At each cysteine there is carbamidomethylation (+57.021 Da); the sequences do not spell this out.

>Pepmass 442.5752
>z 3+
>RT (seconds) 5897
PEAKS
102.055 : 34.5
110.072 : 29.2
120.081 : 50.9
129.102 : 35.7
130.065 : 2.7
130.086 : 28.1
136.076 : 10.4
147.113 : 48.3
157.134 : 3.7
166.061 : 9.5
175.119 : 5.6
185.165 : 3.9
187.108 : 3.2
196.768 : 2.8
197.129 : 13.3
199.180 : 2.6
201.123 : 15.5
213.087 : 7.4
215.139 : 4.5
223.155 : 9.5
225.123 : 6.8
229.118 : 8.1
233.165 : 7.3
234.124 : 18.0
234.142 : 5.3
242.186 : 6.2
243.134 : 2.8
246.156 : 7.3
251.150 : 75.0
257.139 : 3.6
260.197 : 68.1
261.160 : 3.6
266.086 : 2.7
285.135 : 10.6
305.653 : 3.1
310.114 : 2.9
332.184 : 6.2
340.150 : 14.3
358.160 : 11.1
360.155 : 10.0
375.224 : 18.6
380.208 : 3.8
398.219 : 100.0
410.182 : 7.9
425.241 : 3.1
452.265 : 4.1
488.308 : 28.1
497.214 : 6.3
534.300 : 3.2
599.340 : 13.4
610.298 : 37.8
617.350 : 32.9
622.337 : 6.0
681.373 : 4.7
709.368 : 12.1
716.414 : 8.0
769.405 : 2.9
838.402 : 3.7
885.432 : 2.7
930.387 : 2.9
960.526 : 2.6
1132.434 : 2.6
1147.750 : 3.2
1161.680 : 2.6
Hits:
1. LHFPDVELDIK (prob. 0.99)
PTMs: none; Monoisotopic mass: 1324.7027 Da; Precursor mass error: +0.8 ppm; Explained intensity: 83%; Backbone bonds with an ion: 8 of 10; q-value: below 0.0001; Protein: PDZ domain-containing protein (A0A8P4KK15); Protein positions: 6177-6187; Residues the ladder does not order: L1-H2, P4-D5
Fragment ions: 398.219: b3, 251.150: b2, 260.197: y2, 120.081: imm(F), 147.113: y1, 610.298: b5, 129.102: y1-18, 102.055: imm(E), 617.350: y5, 110.072: imm(H), 130.086: y1-17, 488.308: y4, 375.224: y3, 201.123: int(VE-28), 340.150: int(ELD-18), 599.340: y5-18, 709.368: b6, 358.160: int(ELD), 285.135: int(HF), 360.155: int(FPD), 223.155: a2, 229.118: int(VE), 716.414: y6, 213.087: int(PD), 225.123: int(EL-18), 497.214: int(HFPD), 242.186: y2-18, 681.373: a6, 215.139: int(EL-28), 380.208: b3-18, 838.402: b7, 257.139: int(HF-28), 305.653: b5^2, 243.134: int(EL)

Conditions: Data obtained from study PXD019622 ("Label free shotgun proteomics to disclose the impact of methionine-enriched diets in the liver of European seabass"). The sample was sourced from Dicentrarchus labrax. Sample conditions: material: liver; time: 85 days of feeding. Digest: trypsin. The experiment used Q Exactive as its mass spectrometer.